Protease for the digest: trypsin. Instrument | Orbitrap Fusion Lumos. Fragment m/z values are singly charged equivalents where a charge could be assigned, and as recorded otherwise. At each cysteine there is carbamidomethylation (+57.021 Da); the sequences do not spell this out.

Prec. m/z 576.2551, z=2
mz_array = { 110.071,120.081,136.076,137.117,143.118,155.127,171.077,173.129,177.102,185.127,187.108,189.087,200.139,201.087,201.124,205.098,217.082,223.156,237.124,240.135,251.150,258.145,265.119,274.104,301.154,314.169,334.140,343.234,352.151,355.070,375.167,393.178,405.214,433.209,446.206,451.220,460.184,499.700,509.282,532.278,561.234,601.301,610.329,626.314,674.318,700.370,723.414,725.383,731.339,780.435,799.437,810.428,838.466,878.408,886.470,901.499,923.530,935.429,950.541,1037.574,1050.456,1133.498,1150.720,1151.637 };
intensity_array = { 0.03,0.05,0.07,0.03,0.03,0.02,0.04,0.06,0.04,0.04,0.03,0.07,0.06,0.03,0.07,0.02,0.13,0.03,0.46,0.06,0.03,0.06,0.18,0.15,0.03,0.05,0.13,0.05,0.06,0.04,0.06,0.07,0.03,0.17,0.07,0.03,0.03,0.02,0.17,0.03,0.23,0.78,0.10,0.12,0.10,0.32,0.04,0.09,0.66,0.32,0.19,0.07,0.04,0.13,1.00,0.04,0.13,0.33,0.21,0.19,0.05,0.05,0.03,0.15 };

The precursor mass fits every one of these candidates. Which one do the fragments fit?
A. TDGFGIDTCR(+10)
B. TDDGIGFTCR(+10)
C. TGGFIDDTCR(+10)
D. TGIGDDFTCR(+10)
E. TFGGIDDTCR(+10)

A

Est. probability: 99%
Fragment annotation: 120.081 -> F immonium | 185.127 -> y1+ | 189.087 -> a2+ | 217.082 -> b2+ | 274.104 -> b3+ | 433.209 -> int(FGID) | 446.206 -> y3+ | 460.184 -> b5-H2O+ | 561.234 -> y4+ | 674.318 -> y5+ | 731.339 -> y6+ | 878.408 -> y7+ | 935.429 -> y8+ | 1050.456 -> y9+